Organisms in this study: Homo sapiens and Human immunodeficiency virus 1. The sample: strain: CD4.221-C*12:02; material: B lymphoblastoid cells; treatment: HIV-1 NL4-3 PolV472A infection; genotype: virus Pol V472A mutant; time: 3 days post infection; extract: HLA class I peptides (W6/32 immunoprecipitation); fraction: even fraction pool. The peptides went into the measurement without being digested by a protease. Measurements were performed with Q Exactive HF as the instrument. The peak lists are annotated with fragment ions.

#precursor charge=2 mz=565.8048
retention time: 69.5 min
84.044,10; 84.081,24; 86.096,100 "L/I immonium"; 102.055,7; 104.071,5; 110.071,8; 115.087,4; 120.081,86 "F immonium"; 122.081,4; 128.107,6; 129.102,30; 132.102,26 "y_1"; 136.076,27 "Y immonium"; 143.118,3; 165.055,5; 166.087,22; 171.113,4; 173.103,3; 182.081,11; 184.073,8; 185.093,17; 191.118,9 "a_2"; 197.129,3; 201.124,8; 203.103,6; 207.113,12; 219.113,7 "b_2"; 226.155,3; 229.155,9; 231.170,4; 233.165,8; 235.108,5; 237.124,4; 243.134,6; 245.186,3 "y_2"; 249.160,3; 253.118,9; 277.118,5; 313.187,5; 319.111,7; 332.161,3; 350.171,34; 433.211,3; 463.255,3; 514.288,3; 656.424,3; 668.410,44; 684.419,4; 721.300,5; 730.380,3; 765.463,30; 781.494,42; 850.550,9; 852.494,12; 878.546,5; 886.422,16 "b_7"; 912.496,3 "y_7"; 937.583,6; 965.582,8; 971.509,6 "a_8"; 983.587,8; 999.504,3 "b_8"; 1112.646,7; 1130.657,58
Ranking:
1. FAYRFSNLL, probability 75%
Observed mass: 1129.595 Da